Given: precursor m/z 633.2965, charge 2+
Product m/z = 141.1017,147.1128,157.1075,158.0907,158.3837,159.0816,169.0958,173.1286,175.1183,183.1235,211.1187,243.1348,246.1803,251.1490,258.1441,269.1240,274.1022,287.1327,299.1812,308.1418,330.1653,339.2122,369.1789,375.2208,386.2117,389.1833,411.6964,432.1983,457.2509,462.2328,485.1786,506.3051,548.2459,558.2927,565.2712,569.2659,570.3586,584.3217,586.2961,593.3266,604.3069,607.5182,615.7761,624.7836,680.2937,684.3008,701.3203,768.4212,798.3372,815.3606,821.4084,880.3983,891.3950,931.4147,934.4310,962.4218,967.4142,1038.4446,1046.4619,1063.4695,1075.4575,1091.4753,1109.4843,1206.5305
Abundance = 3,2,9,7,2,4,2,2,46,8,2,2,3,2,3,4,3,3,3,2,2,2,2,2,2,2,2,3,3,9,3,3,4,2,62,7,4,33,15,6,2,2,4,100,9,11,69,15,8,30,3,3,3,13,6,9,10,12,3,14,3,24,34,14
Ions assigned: 175.1183: y(1) | 565.2712: y(4) | 680.2937: y(5) | 967.4142: y(8) | 1038.4446: y(9) | 1109.4843: y(10) | 299.1812: b(3) | 386.2117: b(4) | 457.2509: b(5) | 586.2961: b(6) | 701.3203: b(7) | 815.3606: b(8) | 962.4218: b(9) | 1091.4753: b(10) | 157.1075: y(1)-H2O | 158.0907: y(1)-NH3 | 287.1327: y(2)-NH3 | 548.2459: y(4)-NH3 | 211.1187: b(2)-NH3 | 569.2659: b(6)-NH3 | 684.3008: b(7)-NH3 | 798.3372: b(8)-NH3 | 934.4310: a(9) | 624.7836: precursor-NH3(2+)
ID: RAASAEDNFER, 99%
Elemental formula: C51H80N18O20
Monoisotopic mass: 1264.5796 Da
Precursor error: -0.9 ppm
Matched intensity: 72%
Bond coverage: 10 of 10
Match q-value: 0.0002
Protein: Coatomer subunit epsilon-1 (At1g30630, Q9SA78)
Taxon: Arabidopsis thaliana

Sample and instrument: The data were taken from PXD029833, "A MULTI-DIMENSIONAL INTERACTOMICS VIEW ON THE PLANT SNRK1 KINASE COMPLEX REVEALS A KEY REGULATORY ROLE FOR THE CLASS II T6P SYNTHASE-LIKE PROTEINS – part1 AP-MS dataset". Taxonomy: Arabidopsis thaliana. Proteolytic enzyme: trypsin.